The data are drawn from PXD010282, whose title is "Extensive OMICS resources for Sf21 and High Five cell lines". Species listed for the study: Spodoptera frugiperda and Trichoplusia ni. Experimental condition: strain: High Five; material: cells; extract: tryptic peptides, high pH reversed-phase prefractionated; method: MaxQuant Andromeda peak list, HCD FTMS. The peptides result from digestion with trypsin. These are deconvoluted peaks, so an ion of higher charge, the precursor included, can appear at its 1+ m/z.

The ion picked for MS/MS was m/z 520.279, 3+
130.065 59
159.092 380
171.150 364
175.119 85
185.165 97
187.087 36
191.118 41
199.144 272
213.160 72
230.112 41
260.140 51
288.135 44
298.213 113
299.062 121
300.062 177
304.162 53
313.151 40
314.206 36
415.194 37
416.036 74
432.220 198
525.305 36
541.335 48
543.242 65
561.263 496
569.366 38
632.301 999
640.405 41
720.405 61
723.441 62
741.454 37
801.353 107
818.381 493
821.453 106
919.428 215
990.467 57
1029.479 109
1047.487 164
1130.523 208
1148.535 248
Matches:
1. VVVLTGATWAEQER 99%
Mods: none | Molecular formula: C69H111N19O22 | Explained intensity: 86% | Bond coverage: 12 of 13 | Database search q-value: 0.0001 | Residues the ladder does not order: none
Explained peaks: [(159.092, "W immonium"), (171.150, "a2"), (175.119, "y1"), (185.165, "int. VL-CO"), (199.144, "b2"), (213.160, "int. VL"), (230.112, "int. TGA"), (260.140, "int. TW-CO"), (288.135, "int. TW"), (298.213, "b3"), (304.162, "y2"), (314.206, "int. VLT"), (415.194, "y3-NH3"), (432.220, "y3"), (561.263, "y4"), (569.366, "b6"), (632.301, "y5"), (640.405, "b7"), (723.441, "b8-H2O"), (741.454, "b8"), (801.353, "y6-NH3"), (818.381, "y6"), (919.428, "y7"), (990.467, "y8"), (1029.479, "y9-H2O"), (1047.487, "y9"), (1130.523, "y10-H2O"), (1148.535, "y10")]